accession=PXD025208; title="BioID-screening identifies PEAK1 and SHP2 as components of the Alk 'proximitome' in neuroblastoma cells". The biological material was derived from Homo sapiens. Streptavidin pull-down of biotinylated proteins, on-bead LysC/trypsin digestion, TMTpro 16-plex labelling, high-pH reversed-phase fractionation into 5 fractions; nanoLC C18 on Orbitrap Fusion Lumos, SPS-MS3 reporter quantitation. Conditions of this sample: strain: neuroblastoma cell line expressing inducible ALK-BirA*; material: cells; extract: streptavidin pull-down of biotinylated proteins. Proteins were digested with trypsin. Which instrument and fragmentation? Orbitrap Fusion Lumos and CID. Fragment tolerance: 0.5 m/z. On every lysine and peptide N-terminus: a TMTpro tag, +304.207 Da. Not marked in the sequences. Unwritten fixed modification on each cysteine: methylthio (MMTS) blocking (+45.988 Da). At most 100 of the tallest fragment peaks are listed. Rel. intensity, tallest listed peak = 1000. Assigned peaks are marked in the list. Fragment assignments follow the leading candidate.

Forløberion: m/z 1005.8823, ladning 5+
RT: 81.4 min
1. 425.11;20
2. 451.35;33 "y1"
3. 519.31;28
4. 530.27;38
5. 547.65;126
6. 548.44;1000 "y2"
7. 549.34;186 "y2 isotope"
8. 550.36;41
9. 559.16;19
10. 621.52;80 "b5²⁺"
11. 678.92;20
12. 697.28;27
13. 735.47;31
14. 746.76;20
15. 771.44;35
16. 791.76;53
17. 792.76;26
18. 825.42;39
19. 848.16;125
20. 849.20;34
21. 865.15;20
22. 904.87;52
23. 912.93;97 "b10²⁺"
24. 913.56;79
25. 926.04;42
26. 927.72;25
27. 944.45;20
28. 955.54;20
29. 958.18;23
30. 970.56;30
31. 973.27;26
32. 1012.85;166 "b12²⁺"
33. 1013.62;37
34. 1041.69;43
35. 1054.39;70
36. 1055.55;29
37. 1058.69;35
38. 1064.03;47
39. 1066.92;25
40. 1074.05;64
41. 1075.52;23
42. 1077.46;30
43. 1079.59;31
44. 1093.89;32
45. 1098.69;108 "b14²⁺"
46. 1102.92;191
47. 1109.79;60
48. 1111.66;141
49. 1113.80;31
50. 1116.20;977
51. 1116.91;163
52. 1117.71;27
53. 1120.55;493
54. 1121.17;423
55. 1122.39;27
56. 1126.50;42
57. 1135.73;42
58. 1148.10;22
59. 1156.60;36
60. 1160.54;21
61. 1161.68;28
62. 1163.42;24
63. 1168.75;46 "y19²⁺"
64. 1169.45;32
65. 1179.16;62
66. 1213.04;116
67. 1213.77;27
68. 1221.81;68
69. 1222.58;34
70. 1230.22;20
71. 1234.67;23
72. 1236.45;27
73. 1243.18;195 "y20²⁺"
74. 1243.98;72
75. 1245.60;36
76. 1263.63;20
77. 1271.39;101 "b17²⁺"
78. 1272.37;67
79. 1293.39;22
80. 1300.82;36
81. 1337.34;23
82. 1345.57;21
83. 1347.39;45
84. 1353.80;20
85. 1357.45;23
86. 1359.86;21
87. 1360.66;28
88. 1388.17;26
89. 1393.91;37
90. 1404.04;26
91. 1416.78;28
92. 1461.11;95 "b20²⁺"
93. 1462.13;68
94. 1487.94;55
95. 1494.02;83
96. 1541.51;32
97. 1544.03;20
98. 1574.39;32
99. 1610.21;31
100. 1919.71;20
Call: EFEVKDPELEAQGDDMVCDDPEAGEMTSENLVQTAPK
Confidence: 0.90
Formula: C194[13C]21H341N45[15N]6O77S4 | Calculated mass: 5024.3745 Da | Intensity explained: 28% | Bond coverage: 9 of 36 | Residues the ladder does not order: E1-K5, D6-E10, A11-Q12, G13-D14, D15-V17, P21-A35